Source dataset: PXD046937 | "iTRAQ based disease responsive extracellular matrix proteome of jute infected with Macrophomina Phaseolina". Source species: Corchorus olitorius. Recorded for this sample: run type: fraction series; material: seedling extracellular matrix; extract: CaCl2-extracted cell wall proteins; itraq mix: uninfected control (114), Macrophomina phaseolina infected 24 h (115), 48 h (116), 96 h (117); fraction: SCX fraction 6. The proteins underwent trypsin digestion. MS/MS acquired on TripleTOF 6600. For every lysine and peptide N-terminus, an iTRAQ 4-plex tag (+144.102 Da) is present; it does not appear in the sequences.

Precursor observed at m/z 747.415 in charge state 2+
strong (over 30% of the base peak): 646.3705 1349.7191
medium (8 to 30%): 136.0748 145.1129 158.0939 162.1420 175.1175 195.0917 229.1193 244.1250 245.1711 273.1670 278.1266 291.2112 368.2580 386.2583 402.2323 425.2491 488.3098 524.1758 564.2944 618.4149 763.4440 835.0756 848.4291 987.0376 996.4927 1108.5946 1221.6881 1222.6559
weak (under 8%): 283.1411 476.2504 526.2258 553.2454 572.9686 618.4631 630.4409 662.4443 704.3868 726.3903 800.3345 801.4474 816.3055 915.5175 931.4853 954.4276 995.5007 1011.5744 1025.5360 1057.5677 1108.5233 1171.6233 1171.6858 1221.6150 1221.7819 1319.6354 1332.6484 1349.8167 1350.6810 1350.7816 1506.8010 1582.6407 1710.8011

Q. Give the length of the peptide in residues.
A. Length: 12 residues.

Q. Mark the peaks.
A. 646.3705 y6+, 145.1129 whole tag, 273.1670 b1+, 425.2491 y4-NH3+, 386.2583 b2+, 175.1175 y1+, 848.4291 y8+, 158.0939 y1-NH3+, 245.1711 a1+, 368.2580 b2-H2O+, 1108.5946 y10+, 1221.6881 y11+, 995.5007 y9+

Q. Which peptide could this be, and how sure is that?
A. QLLFSDGFPVAR
Confidence: confident, 99%

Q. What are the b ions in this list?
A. b1 and b2.

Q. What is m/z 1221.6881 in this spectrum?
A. The annotation at m/z 1221.6881 is y11+, which stands for the last 11 residues (LLFSDGFPVAR), charge 1+.